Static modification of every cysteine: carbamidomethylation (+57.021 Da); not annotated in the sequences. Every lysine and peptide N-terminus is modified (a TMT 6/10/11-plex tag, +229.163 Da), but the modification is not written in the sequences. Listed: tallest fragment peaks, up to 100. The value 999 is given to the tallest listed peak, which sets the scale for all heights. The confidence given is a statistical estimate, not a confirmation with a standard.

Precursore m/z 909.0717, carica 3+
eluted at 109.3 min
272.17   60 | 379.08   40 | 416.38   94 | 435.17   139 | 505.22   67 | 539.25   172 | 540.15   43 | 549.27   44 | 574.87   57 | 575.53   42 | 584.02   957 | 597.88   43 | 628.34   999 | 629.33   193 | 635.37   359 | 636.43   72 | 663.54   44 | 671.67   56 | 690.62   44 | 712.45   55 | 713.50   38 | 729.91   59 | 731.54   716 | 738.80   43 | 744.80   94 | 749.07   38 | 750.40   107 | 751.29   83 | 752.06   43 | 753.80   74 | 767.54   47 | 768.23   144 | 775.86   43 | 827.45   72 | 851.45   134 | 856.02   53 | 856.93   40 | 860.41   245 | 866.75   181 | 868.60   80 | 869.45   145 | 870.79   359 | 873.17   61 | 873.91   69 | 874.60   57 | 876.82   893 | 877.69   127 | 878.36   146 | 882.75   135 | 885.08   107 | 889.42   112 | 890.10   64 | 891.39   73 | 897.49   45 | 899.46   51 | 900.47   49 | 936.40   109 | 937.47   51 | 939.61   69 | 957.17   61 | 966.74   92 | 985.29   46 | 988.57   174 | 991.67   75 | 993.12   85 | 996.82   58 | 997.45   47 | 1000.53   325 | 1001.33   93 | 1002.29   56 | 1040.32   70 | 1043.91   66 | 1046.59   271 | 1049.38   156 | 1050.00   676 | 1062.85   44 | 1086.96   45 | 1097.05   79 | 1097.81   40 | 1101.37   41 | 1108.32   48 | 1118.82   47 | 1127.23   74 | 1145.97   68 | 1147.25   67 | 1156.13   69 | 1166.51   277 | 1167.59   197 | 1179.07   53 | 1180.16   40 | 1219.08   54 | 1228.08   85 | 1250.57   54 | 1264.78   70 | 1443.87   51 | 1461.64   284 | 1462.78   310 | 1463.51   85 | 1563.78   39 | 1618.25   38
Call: GEPDPERSS[Phospho]PPMLSADDAEYPR (85%); or GEPDPERS[Phospho]SPPMLSADDAEYPR (10%)
The site of the modification is ambiguous.
Mods: phosphorylation on S9
Chemical formula: C109[13C]4H175N29[15N]O44PS
Share of listed intensity explained: 51%
Cleavages seen: 9 of 21
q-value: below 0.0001
Protein match: SRC kinase signaling inhibitor 1 (Srcin1, Q9QWI6)
Residues: 39-60
Species: Mus musculus
Residues whose order the peaks leave open: G1-E2, P3-D4, P5-S9, M12-S14, A15-D16, A18-E19, P21-R22
Marked peaks (first sequence): b4 = 628.34, b9-H3PO4 2+ = 584.02, prec-H3PO4 3+ = 876.82, y13 2+ = 731.54, y5 = 635.37, y18-H3PO4 2+ or y17 2+ = 1000.53, y13 isotope = 1462.78, y13 = 1461.64, b9-H3PO4 = 1166.51, b9-H3PO4 isotope = 1167.59, b4 isotope = 629.33, b16 2+ = 988.57, y18 2+ = 1049.38, y3 = 435.17, y8 = 936.40, y6 = 750.40, b2 = 416.38, b19-H3PO4 2+ = 1097.05, y5 isotope = 636.43, b16-H3PO4 2+ = 939.61, b19 2+ = 1145.97, y2 = 272.17, b11 2+ = 729.91, b17-H3PO4 2+ = 996.82, y8 isotope = 937.47

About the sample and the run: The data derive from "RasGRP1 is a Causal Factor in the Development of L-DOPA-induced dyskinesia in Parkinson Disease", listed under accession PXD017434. Sample origin: Mus musculus. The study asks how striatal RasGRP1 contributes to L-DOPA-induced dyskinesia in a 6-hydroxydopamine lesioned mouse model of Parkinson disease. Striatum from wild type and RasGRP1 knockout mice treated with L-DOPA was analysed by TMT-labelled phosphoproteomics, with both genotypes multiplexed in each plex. Sample details: material: striatum; treatment: L-DOPA; extract: phosphopeptide enrichment (Fe-NTA). Proteolysis: trypsin. Acquired on Orbitrap Fusion with CID. Expect fragment mass errors of up to 0.5 m/z.